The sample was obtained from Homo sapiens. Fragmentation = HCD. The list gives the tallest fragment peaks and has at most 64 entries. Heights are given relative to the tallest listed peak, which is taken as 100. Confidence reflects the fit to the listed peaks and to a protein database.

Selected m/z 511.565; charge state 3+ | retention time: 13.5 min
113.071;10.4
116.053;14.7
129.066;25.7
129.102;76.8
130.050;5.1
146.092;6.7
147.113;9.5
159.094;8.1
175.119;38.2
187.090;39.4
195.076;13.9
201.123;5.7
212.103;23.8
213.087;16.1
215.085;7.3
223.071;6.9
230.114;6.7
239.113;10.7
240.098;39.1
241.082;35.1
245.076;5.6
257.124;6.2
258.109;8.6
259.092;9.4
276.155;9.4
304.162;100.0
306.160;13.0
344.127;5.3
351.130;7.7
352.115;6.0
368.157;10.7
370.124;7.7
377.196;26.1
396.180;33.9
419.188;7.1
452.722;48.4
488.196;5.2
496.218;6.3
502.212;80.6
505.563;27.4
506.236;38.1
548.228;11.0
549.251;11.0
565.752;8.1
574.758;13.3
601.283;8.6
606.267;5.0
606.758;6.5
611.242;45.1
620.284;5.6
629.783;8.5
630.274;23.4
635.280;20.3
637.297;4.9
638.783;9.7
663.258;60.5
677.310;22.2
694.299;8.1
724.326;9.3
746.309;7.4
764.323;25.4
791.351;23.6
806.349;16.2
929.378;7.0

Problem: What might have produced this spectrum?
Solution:
- QQQEDIKDEDER 99%

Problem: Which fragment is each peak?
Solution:
175.119 y1
304.162 y2
419.188 y3
548.228 y4
663.258 y5
791.351 y6
396.180 y6++
452.722 y7++
574.758 y9++
638.783 y10++
257.124 b2
565.752 y9-H2O++
629.783 y10-H2O++
630.274 y10-NH3++
694.299 y11-NH3++
239.113 b2-H2O
240.098 b2-NH3
368.157 b3-NH3
496.218 b4-H2O
611.242 b5-H2O
724.326 b6-H2O
606.267 b10-H2O++
606.758 b10-NH3++
505.563 p-H2O+++
230.114 internal QE-CO
245.076 internal ED
258.109 internal QE
488.196 internal KDED

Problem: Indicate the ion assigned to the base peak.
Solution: For m/z 304.162, the assignment is y2: the last 2 residues (ER), charge 1+.

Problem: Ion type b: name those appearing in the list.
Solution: b2.

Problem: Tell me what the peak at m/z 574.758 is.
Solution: m/z 574.758 = y9++; the last 9 residues (EDIKDEDER), charge 2+.

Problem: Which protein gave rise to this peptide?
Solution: FAS-associated factor 1 (FAF1, Q9UNN5), residues 490 to 501.